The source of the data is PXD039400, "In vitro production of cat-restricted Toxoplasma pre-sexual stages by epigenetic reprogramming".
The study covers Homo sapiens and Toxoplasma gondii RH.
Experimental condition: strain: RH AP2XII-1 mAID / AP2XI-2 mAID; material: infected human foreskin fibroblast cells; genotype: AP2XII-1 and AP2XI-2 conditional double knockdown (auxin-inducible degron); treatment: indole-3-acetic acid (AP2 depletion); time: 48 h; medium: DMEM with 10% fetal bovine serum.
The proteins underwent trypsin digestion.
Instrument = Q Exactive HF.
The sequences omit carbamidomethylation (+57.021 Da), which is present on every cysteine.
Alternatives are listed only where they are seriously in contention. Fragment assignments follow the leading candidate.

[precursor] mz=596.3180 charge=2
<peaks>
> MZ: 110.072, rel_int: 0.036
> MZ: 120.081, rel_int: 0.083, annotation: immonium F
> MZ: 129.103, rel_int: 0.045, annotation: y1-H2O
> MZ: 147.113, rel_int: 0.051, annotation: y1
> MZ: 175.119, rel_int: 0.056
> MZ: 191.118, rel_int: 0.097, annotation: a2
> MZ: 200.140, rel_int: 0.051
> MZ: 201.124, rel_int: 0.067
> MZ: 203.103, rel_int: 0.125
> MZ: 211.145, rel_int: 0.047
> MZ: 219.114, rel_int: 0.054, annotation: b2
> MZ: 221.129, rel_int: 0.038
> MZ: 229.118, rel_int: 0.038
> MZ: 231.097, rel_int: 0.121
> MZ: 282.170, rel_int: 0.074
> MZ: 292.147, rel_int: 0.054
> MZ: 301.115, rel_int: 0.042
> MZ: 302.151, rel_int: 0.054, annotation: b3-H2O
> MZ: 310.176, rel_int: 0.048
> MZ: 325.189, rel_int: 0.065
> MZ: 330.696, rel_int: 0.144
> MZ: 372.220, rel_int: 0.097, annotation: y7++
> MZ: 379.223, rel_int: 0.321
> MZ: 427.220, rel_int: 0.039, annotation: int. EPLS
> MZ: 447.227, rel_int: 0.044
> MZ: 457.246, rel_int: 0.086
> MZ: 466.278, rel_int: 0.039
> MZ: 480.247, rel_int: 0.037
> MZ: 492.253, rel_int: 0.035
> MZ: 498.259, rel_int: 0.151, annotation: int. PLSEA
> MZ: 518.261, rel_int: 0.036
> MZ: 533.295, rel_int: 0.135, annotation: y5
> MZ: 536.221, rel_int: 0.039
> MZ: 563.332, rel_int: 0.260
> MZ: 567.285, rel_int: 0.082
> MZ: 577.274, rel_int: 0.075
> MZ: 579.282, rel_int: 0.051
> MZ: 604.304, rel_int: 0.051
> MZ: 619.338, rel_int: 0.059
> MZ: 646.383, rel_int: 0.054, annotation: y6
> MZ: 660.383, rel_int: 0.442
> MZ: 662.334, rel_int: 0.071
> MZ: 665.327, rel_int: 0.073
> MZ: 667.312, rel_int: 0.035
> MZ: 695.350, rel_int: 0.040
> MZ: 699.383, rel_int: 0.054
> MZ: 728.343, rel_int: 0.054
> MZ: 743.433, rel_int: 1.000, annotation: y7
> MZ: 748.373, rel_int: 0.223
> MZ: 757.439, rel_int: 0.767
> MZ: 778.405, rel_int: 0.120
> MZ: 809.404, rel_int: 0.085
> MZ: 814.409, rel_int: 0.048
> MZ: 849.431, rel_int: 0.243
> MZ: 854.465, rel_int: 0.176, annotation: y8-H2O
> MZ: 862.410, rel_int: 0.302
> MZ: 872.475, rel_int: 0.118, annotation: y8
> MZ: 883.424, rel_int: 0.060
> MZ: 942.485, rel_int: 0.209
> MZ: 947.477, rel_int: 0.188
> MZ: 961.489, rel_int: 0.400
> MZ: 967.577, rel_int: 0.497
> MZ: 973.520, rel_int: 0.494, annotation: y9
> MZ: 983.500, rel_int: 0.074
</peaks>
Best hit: AFTEPLSEAVK (confidence 99%)
Precursor error: +2.6 ppm
Cleavages seen: 6 of 10
Source protein: DNA mismatch repair protein, putative (BN1205_073500, B9QB13)
Protein positions: 383-393
Residues whose order the peaks leave open: A1-F2, S7-V10